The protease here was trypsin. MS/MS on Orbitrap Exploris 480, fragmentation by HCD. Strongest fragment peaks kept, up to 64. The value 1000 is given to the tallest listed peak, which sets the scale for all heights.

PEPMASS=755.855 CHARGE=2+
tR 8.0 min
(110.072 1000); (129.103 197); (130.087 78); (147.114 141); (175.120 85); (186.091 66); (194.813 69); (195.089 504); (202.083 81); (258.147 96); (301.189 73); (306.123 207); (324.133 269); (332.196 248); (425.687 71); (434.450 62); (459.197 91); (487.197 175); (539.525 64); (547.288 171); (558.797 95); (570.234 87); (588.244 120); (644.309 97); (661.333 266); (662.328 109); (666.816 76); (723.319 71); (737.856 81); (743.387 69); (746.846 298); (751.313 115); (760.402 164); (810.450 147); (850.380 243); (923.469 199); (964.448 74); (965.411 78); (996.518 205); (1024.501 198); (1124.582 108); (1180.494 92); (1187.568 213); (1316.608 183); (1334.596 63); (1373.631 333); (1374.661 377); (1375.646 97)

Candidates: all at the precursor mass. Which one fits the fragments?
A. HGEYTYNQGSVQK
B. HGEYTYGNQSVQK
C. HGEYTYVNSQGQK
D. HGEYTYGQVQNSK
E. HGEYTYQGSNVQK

Option: C; peptide: HGEYTYVNSQGQK.

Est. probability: 99%
Assigned peaks:
147.114	y1
332.196	y3
547.288	y5
661.333	y6
760.402	y7
923.469	y8
1024.501	y9
1187.568	y10
1316.608	y11
1373.631	y12
195.089	b2
324.133	b3
487.197	b4
588.244	b5
751.313	b6
850.380	b7
425.687	b7²⁺
129.103	y1-H2O
130.087	y1-NH3
258.147	y2-NH3
644.309	y6-NH3
306.123	b3-H2O
570.234	b5-H2O
723.319	a6
746.846	parent-H2O²⁺
186.091	QG internal
202.083	NS internal
110.072	imm. H